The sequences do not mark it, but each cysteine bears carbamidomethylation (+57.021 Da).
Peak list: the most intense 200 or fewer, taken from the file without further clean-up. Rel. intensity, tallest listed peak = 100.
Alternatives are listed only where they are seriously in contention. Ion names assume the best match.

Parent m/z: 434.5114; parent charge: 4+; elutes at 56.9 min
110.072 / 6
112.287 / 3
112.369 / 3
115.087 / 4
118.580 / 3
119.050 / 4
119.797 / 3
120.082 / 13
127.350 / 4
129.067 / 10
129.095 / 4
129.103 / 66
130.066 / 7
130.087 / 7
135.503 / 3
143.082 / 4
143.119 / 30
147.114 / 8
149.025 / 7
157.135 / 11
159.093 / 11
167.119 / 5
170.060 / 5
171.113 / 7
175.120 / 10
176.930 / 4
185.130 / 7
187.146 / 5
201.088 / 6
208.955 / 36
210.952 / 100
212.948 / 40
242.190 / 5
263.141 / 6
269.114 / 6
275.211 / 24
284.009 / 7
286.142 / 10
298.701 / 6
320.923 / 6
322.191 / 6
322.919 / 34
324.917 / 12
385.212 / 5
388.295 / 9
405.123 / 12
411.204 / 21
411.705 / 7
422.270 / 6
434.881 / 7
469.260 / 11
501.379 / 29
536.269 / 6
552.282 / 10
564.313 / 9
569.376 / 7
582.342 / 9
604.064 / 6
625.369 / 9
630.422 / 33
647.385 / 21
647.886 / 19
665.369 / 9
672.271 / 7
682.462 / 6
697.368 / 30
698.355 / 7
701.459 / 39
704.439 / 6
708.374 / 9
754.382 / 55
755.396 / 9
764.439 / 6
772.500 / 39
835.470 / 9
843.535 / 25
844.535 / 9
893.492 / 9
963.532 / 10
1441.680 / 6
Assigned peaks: 110.072 H immonium, 129.067 b2, 129.103 y1-H2O, 130.087 y1-NH3, 147.114 y1, 275.211 y2, 385.212 int EALA, 388.295 y3, 422.270 y8++, 501.379 y4, 630.422 y5, 647.385 y12++, 647.886 y12++ M+1, 665.369 b14-H2O++, 701.459 y6, 708.374 b7, 772.500 y7, 843.535 y8, 844.535 y8 M+1, 963.532 b10
Interpretation: AGVTLHEALAAAELLKK (99%)
Mods: none; Backbone bonds with an ion: 11 of 16; Protein: Transketolase (TKT, P29401); Residues the ladder does not order: A1-G2, V3-L5, H6-E7, A8-L9

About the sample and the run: The sample was obtained from Homo sapiens. The experiment used HCD for fragmentation.